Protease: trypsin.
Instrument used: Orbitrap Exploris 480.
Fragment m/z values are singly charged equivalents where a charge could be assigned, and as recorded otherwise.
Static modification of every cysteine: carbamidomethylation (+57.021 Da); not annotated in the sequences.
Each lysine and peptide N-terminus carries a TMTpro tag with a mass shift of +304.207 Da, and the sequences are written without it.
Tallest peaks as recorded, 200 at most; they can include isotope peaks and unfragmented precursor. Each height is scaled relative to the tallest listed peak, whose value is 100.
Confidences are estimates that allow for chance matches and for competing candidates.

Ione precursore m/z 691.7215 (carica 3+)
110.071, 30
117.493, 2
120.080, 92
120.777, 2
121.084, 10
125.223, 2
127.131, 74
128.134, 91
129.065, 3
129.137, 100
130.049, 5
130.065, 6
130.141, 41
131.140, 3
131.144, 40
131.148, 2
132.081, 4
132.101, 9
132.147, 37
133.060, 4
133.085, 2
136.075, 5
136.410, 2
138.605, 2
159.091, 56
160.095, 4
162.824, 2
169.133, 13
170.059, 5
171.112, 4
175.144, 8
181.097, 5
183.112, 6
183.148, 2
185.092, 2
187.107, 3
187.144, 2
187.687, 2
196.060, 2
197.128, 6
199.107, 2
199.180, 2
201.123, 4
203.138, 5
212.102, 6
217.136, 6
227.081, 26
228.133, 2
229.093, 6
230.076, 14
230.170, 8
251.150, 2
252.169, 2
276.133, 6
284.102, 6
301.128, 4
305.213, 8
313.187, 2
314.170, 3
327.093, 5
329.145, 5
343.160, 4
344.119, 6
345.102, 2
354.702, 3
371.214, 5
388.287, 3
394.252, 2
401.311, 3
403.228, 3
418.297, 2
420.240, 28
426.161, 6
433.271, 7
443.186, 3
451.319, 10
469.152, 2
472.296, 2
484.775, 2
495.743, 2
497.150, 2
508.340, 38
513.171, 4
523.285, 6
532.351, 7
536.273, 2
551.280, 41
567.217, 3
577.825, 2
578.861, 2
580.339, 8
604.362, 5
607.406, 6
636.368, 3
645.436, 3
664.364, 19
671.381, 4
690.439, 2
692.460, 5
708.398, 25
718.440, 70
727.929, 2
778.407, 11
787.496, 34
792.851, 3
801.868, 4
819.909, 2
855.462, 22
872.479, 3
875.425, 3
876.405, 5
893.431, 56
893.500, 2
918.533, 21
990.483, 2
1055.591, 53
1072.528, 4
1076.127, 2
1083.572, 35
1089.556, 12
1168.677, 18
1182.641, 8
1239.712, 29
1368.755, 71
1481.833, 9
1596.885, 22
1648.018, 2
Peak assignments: H immonium = 110.07, F immonium = 120.08, F immonium iso1 = 121.08, reporter = 127.13, reporter = 128.13, reporter = 129.14, reporter = 130.14, reporter = 131.14, reporter = 131.14, reporter = 131.15, reporter = 132.15, y2 = 203.14, intact tag = 305.21, y3-H2O = 313.19, y3-NH3 = 314.17, b2 = 433.27, b3 = 580.34, b4 = 708.40, b6 = 918.53, b7 = 1055.59, b8 = 1168.68, b9 = 1239.71, b10 = 1368.76, b11 = 1481.83
Ranking:
1. AGFQPIHLAEINFQAL [99%]
Modified residues: only the fixed ones; Formula: C91[13C]7H150N22[15N]2O25; Calculated monoisotopic mass: 2072.1380 Da; Error: +2.3 ppm; Share of listed intensity explained: 49%; Bond coverage: 10 of 15; Precursor neutral mass: 2072.143 Da; Termini: one end was not made by the enzyme; Order taken from the database: A1-G2, P5-I6, N12-Q14, A15-L16